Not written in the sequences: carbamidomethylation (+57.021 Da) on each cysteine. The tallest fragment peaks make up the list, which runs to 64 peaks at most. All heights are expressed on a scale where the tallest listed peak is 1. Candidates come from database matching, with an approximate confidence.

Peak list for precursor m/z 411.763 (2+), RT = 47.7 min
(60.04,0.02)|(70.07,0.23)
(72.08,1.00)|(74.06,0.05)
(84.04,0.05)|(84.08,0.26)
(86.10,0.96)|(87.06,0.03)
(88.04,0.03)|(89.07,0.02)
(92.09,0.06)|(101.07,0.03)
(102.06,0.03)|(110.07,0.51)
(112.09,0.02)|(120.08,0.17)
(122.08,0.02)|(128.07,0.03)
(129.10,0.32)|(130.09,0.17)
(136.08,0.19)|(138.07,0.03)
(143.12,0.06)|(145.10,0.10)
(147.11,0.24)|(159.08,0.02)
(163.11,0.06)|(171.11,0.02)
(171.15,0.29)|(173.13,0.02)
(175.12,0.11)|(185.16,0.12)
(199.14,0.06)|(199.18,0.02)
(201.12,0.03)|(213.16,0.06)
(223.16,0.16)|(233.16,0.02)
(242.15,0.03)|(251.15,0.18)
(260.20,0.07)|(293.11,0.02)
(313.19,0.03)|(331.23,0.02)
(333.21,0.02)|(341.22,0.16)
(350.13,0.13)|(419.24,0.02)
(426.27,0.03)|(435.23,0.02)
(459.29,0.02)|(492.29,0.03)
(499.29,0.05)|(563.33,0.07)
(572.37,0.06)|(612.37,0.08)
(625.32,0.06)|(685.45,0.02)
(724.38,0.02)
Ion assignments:
  84.04 Imm-Q-NH3
  84.08 Imm-K-NH3
  86.10 Imm-L/I
  101.07 Imm-Q
  110.07 Imm-H
  129.10 y1-H2O
  130.09 y1-NH3
  147.11 y1
  223.16 a2
  251.15 b2
  260.20 y2
  313.19 int(LQA)
  331.23 y3
  426.27 int(LLQA)
  459.29 y4
  492.29 b4
  563.33 b5
  572.37 y5
  685.45 y6
Proposed peptide: HLLQALK [high]
Mods: none | Molecular formula: C38H67N11O9 | Theoretical neutral mass: 821.5123 Da | Intensity explained: 48% | Measured neutral mass: 821.511 Da | Order not shown by the fragments: none

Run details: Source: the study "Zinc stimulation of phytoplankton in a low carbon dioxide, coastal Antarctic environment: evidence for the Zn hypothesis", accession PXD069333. Experimental condition: organism: marine phytoplankton community (marine metagenome); material: seawater particulate biomass on GFF filter; setting: coastal Antarctic surface ocean, shipboard incubation; treatment: zinc. The digestion used trypsin. Data acquired on Orbitrap Fusion.